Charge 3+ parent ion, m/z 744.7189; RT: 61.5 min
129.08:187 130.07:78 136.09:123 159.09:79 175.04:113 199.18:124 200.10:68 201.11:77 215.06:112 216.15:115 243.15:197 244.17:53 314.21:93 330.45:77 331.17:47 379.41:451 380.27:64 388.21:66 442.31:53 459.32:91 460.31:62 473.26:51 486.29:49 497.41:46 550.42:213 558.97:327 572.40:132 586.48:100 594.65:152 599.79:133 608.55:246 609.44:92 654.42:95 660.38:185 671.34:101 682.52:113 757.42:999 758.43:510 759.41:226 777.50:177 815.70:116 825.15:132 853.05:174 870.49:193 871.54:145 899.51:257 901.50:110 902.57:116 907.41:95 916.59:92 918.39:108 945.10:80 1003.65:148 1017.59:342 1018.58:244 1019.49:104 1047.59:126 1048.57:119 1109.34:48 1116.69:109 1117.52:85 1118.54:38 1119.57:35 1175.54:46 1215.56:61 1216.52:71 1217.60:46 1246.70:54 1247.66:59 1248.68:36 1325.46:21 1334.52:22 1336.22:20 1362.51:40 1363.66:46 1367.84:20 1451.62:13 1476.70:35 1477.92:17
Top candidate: SQSFSHSIQNVFLPPSSITR
Conf.: good, 90%
Formula: C99H154N28O31
Monoisotopic mass: 2231.1335 Da
Precursor error: +0.6 ppm
Bond coverage: 7 of 19
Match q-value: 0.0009
Organism: Mus musculus
Stretches of unproven order: S1-Q2, S3-N10, P15-T19
Assigned peaks: 175.04 -> y1 +R; 660.38 -> y6; 757.42 -> y7 +P; 379.41 -> y7++; 870.49 -> y8 +L; 1017.59 -> y9 +F; 1116.69 -> y10 +V; 216.15 -> b2 +SQ; 1215.56 -> b11; 608.55 -> b11++; 1362.51 -> b12 +F; 459.32 -> y4-NH3; 199.18 -> b2-NH3; 558.97 -> y10++ or b10++; 758.43 -> y7 isotope; 1018.58 -> y9 isotope; 1117.52 -> y10 isotope

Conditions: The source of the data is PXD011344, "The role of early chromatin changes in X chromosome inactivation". Sample from Mus musculus. The study examines the order of chromatin and transcription changes during X chromosome loss of activity, induced by doxycycline-driven Xist expression in female mouse embryonic stem cells. To find HDAC3 interaction partners, anti-FLAG immunoprecipitations from endogenously 3xFLAG-tagged HDAC3 cells were compared with untagged parental cells by label-free mass spectrometry, in five replicates each. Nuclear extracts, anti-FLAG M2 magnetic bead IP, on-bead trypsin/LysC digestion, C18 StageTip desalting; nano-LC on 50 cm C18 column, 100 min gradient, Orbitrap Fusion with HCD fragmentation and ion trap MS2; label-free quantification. Experimental condition: strain: TX1072 female embryonic stem cell line or derived clone; material: embryonic stem cell nuclear extract; extract: anti-FLAG immunoprecipitation, on-bead digest. Protein cleavage by trypsin. The peptide ions were fragmented by HCD; the mass spectrometer was Orbitrap Fusion. MS2 resolution: low (0.5 m/z tolerance).